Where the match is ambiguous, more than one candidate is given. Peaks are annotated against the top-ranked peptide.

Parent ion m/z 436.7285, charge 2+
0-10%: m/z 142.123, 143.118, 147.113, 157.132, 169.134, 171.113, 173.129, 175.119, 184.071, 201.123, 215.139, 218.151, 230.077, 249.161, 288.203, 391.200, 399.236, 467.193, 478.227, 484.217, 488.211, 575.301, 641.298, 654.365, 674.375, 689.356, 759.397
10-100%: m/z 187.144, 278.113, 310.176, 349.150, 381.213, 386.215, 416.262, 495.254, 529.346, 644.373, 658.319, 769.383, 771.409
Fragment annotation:
| m/z | ion |
|---|---|
| 147.113 | y1 |
| 310.176 | y2 |
| 381.213 | y3 |
| 495.254 | y4 |
| 658.319 | y5 |
| 771.409 | y6 |
| 215.139 | b2 |
| 478.227 | y4-NH3 |
| 641.298 | y5-NH3 |
| 187.144 | a2 |
| 278.113 | internal-YN |
| 349.150 | internal-YNA |
| 391.200 | internal-LYN |
ID: TLYNAYK
Match probability: 99%
Close rivals: none
Molecular formula: C41H61N9O12 | Calculated mass: 871.4440 Da | Precursor error: -1.7 ppm | Intensity explained: 65% | Backbone bonds with an ion: 6 of 6 | Measured neutral mass: 871.442 Da

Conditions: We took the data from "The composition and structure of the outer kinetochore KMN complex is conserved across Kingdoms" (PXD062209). Organism of origin: Arabidopsis thaliana. Conditions of this sample: material: cell suspension culture; extract: GSrhino affinity purification, on-bead digest. Protease: trypsin. Recorded on Q Exactive.